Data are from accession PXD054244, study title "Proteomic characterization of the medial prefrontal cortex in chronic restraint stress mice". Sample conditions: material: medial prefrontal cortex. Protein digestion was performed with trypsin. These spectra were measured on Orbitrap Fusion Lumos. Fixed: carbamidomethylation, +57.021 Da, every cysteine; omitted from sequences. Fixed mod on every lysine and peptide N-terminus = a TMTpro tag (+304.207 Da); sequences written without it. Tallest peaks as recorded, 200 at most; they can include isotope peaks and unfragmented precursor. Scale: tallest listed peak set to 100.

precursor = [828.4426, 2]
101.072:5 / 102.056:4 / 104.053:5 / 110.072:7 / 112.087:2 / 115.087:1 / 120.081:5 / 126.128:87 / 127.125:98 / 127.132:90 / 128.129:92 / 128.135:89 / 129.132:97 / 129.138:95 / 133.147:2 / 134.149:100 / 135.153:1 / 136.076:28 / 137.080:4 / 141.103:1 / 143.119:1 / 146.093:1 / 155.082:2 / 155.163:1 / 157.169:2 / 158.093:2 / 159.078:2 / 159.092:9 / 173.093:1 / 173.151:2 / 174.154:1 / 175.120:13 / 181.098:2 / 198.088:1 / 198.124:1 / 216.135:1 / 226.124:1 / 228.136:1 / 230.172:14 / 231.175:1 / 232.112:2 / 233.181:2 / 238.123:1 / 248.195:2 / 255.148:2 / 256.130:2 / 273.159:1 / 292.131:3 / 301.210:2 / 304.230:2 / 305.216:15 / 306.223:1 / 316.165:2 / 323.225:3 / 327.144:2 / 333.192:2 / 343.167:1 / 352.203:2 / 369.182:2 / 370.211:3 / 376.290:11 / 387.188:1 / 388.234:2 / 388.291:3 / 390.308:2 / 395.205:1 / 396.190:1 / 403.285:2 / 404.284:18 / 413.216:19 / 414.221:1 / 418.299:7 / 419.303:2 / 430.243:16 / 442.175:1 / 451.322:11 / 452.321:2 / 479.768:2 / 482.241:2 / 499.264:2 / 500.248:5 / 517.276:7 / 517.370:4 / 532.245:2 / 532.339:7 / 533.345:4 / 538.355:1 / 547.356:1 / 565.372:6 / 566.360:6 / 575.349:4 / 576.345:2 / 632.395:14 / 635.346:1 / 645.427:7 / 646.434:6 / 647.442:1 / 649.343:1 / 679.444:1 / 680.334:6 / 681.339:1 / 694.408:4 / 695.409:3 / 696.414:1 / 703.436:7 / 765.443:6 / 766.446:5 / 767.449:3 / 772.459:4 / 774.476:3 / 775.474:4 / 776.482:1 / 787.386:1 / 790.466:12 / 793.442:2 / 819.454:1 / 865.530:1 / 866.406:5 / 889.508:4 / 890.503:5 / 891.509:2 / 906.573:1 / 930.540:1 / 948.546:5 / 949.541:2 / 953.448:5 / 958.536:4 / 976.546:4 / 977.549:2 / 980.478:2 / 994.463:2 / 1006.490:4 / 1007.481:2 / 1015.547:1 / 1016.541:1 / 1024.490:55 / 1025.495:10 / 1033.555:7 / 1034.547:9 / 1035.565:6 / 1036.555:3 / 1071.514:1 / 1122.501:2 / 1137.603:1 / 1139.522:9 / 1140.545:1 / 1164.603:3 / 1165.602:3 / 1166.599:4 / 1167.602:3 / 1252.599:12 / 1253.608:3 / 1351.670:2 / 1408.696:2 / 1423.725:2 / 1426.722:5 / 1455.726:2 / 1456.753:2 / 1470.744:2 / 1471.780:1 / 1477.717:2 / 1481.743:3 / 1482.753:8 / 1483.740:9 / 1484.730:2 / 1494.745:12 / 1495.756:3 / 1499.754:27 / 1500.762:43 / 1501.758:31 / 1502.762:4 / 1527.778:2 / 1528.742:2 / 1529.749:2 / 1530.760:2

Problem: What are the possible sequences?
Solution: VLDASWYSPGTR (99%)

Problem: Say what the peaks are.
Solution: y1 = 175.120, y3 = 333.192, y4 = 430.243, y5 = 517.276, y6 = 680.334, y8 = 953.448, y9 = 1024.490, y10 = 1139.522, y11 = 1252.599, b1 = 404.284, b2 = 517.370, b3 = 632.395, b4 = 703.436, b5 = 790.466, b6 = 976.546, y1-NH3 = 158.093, y3-NH3 = 316.165, y4-NH3 = 413.216, y5-H2O = 499.264, y5-NH3 = 500.248, y10-NH3 = 1122.501, b5-H2O = 772.459, b6-H2O = 958.536, a1 = 376.290, a6 = 948.546, internal-PG = 155.082, internal-AS = 159.078, internal-PGT = 256.130, internal-LDAS = 387.188, imm R-NH3 = 112.087, imm Y = 136.076, imm W = 159.092, whole tag = 305.216, tag reporter = 126.128, tag reporter = 127.125, tag reporter = 127.132, tag reporter = 128.129, tag reporter = 128.135, tag reporter = 129.132, tag reporter = 129.138, tag reporter = 133.147, tag reporter = 134.149, tag reporter = 135.153, imm Y+i = 137.080, y4-NH3+i = 414.221, y6+i = 681.339, a6+i = 949.541, b6+i = 977.549, y9+i = 1025.495, y11+i = 1253.608
Further peaks fit a co-eluting peptide: LNLEDSGMYQCVAENK, 3+, precursor 827.09. Ions: y1 = 451.322, b3 = 645.427, y3 = 694.408, y4 = 765.443, b4 = 774.476, b7 = 1033.555, b10 = 1455.726